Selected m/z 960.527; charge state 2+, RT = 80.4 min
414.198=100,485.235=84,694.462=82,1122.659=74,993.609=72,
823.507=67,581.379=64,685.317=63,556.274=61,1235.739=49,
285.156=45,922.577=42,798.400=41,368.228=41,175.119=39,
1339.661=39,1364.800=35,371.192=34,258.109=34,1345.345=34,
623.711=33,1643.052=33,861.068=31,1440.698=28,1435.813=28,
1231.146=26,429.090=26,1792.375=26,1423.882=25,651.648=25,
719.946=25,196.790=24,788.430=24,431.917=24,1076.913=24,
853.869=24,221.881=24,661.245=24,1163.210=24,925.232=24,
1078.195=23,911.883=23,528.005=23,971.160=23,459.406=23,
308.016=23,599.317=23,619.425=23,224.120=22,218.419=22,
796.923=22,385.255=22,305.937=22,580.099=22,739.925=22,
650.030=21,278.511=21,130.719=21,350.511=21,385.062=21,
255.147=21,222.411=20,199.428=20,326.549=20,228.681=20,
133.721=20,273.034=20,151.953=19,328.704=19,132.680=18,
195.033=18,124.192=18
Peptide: (carb)-LQEAAELEAVELPVPIR (confidence 99%)
PTMs: carbamylation on the N-terminus
Protein: Band 3 anion transport protein (SLC4A1, P02730)
Position in protein: 247-263
Species: Homo sapiens
Measured neutral mass: 1919.039 Da
Stretches of unproven order: L1-Q2, P13-V14, P15-I16
What each peak is: 414.20 = b3; 485.24 = b4; 694.46 = y6; 1122.66 = y10; 993.61 = y9; 823.51 = y7; 581.38 = y5; 685.32 = b6; 556.27 = b5; 1235.74 = y11; 285.16 = b2; 922.58 = y8; 798.40 = b7; 368.23 = y3-NH3; 175.12 = y1; 1339.66 = b12; 258.11 = QE internal; 1435.81 = y13; 385.26 = y3

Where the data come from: The origin of the sample is Homo sapiens. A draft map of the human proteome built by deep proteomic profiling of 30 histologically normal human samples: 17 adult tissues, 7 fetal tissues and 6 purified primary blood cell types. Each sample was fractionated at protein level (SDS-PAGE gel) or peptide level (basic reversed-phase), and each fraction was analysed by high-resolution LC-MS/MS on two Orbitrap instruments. Sample conditions: clinical group: histologically normal; time: adult; material: esophagus; extract: basic reversed-phase peptide fractionation; method: basic reversed-phase fractionation, LTQ Orbitrap Elite; fraction: 22. The proteins underwent trypsin digestion. Peptides were fragmented with HCD.